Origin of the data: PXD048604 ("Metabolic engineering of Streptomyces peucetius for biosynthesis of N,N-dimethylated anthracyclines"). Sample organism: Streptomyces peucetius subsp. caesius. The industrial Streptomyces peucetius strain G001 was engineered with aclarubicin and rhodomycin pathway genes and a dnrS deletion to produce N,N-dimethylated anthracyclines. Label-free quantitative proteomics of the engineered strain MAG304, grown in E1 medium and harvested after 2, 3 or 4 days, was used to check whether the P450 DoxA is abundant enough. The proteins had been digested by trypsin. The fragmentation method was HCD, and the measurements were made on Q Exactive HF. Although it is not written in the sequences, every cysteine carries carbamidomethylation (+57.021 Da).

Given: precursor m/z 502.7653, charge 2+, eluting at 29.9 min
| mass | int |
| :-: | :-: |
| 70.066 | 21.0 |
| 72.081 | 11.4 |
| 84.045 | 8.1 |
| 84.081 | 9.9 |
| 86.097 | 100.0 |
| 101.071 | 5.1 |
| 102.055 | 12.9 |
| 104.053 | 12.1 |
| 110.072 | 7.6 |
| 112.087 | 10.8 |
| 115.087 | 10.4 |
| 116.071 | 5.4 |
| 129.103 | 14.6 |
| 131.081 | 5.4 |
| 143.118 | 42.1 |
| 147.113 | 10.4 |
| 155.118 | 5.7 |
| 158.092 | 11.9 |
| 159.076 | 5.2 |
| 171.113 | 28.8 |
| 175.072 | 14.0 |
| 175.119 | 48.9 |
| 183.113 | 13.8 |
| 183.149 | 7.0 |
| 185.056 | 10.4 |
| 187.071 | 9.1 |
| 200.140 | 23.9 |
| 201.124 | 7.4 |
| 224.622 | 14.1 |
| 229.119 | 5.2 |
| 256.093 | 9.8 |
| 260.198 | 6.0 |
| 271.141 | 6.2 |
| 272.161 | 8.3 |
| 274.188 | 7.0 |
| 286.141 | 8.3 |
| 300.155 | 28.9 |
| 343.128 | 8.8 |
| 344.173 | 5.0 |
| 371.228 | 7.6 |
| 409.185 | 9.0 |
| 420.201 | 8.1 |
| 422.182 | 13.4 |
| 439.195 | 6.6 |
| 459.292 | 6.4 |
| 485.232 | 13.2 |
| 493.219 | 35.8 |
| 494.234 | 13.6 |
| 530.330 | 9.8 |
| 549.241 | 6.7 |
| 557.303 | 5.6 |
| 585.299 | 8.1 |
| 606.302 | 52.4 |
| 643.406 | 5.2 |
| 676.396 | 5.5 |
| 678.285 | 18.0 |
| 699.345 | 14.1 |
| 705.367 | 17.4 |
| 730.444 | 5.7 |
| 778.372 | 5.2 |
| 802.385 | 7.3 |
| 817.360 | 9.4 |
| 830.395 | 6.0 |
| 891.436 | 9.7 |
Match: LGEVLASCR [firm]
Elemental formula: C41H73N13O14S; Calculated monoisotopic mass: 1003.5121 Da; Mass error: +4.0 ppm; From protein: TIR-like protein FxsC (OGH68_07455, A0ABY6I3B6); Position in protein: 76-84; Precursor neutral mass: 1003.516 Da; Order taken from the database: S7-C8
Ion assignments:
72.081: imm(V)
84.045: imm(E-H2O)
86.097: imm(L/I)
102.055: imm(E)
112.087: imm(R-NH3)
131.081: internal AS-CO
143.118: a2
158.092: y1-NH3
159.076: internal AS
171.113: b2
175.119: y1
187.071: internal GE
201.124: internal EV-CO
229.119: internal EV
272.161: a3
286.141: internal GEV
300.155: b3
371.228: internal VLAS
422.182: y3
493.219: y4
606.302: y5
705.367: y6
891.436: y8